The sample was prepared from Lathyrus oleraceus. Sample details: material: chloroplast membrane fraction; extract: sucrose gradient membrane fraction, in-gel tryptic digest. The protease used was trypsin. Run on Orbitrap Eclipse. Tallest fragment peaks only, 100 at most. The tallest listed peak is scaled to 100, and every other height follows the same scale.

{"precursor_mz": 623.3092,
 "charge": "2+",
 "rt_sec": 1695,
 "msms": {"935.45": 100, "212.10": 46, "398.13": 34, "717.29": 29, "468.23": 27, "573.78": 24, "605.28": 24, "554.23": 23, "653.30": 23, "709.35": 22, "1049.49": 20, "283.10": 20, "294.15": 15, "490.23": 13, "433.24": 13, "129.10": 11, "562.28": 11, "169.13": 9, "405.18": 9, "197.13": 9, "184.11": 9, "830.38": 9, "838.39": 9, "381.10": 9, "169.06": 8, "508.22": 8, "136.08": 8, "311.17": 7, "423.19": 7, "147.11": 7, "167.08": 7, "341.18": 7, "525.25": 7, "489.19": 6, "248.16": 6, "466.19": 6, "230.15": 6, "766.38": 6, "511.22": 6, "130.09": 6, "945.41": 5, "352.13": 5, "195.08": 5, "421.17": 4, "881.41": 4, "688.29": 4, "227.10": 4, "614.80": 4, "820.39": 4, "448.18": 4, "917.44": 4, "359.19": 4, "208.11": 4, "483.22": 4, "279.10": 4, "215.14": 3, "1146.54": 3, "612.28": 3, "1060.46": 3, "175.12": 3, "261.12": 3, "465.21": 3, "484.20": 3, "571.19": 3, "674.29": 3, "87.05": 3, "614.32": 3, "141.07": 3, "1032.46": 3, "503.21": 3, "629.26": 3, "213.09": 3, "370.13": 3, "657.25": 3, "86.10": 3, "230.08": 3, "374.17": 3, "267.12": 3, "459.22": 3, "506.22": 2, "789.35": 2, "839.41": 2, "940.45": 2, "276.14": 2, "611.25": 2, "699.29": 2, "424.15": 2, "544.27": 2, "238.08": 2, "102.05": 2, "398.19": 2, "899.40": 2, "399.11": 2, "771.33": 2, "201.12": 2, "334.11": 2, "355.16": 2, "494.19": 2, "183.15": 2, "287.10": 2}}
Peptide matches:
1. VPNPEFEGQTK - confident, 99%
PTMs: none; Theoretical neutral mass: 1244.6037 Da; Precursor error: +0.1 ppm; Explained intensity: 51%; Cleavages seen: 9 of 10; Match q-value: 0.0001; Protein match: DNA gyrase subunit B (KIW84_032669, A0A9D4XYK5); Organism: Pisum sativum; Residues the ladder does not order: G8-Q9
Fragment assignments: 935.45 y8; 212.10 PN internal; 468.23 y8^2; 573.78 y10^2; 709.35 y6; 1049.49 y9; 294.15 b3-NH3; 433.24 y4; 129.10 y1-H2O; 562.28 y5; 169.13 a2; 197.13 b2; 184.11 PN-CO internal; 838.39 y7; 311.17 b3; 147.11 y1; 525.25 y9^2; 248.16 y2; 230.15 y2-H2O; 130.09 y1-NH3; 688.29 PEFEGQ internal; 227.10 PE internal; 614.80 prec-NH3^2; 820.39 y7-H2O; 917.44 y8-H2O; 359.19 y3-NH3; 1146.54 y10; 87.05 imm. N; 1032.46 y9-NH3; 503.21 PEFE internal; 374.17 PEF internal; 459.22 y8-H2O^2; 544.27 y5-H2O; 102.05 imm. E